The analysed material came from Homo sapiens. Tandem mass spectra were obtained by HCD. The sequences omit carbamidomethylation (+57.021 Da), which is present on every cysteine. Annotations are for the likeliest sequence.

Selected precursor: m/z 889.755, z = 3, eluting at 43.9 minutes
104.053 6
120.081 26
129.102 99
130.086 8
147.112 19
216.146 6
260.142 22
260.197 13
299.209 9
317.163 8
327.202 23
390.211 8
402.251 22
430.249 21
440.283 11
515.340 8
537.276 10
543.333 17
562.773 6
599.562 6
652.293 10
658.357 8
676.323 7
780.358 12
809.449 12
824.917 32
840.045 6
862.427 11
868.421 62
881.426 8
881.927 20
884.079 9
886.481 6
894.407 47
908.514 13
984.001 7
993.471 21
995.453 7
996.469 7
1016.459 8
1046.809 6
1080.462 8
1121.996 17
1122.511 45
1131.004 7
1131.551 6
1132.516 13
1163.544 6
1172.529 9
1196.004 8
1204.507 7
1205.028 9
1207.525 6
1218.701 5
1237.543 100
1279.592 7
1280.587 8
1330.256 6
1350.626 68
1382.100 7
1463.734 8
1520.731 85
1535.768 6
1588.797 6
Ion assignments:
mz,ion
390.211,y3
537.276,y4
780.358,y6
894.407,y7
993.471,y8
1122.511,y9
1237.543,y10
1350.626,y11
1520.731,y13
824.917,y14 2+
881.426,y15-H2O 2+
881.927,y15-NH3 2+
1131.004,b19-NH3 2+
884.079,precursor-NH3 3+
260.142,int(MK)
299.209,int(KGL)
317.163,int(MKG)
430.249,int(MKGL)
104.053,immonium M
120.081,immonium F
Best candidate: [Acetyl]-KCPSGCRMKGLIDEVNQDFTNR
Confidence: 85%
Also possible: something else (prob. 15%)
Mods: acetylation on the N-terminus
Chemical formula: C109H179N35O37S3
Theoretical neutral mass: 2666.2363 Da
Organism: Homo sapiens
Observed mass: 2666.243 Da
Order taken from the database: K1-M8, G10-L11, Q17-D18, T20-R22